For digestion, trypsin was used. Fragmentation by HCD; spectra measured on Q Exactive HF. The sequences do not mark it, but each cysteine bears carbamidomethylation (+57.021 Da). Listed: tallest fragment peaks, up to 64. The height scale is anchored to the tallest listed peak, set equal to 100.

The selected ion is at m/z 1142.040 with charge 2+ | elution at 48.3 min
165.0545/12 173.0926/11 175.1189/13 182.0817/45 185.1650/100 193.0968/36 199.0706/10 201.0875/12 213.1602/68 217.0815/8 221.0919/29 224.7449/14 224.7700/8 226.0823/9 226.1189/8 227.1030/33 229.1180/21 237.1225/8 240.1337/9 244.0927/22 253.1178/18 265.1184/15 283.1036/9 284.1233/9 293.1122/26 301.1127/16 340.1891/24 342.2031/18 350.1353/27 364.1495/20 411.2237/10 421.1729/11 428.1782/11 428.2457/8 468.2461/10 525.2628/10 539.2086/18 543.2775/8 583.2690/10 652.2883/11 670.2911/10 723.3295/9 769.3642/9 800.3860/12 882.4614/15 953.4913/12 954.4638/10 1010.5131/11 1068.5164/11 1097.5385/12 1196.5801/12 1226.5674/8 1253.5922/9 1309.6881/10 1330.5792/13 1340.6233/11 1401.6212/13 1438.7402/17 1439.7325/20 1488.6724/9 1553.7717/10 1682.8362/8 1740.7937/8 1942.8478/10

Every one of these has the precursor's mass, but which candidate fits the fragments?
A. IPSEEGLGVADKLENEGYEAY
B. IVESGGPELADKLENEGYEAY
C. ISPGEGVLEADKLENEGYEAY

B, which is IVESGGPELADKLENEGYEAY. b and y ion matches: 9 for A, 14 for B and 9 for C.

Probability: 99%
Peaks accounted for: 173.0926 [internal-EA-28] | 182.0817 [y1] | 185.1650 [a2] | 193.0968 [internal-GY-28] | 199.0706 [internal-ES-18] | 201.0875 [internal-EA] | 213.1602 [b2] | 217.0815 [internal-ES] | 221.0919 [internal-GY] | 226.0823 [internal-EN-18] | 227.1030 [internal-PE] | 229.1180 [internal-VE] | 244.0927 [internal-EN] | 253.1178 [y2] | 265.1184 [internal-YE-28] | 283.1036 [internal-NEG-18] | 284.1233 [internal-GPE] | 293.1122 [internal-YE] | 301.1127 [internal-NEG] | 340.1891 [internal-PEL] | 342.2031 [b3] | 350.1353 [internal-EGY] | 364.1495 [y3-18] | 411.2237 [b4-18] | 421.1729 [internal-GYEA] | 468.2461 [b5-18] | 525.2628 [b6-18] | 543.2775 [b6] | 769.3642 [b8] | 882.4614 [b9] | 953.4913 [b10] | 1068.5164 [b11] | 1309.6881 [b13] | 1330.5792 [y11] | 1401.6212 [y12] | 1438.7402 [b14] | 1439.7325 [b14 13C] | 1740.7937 [y15]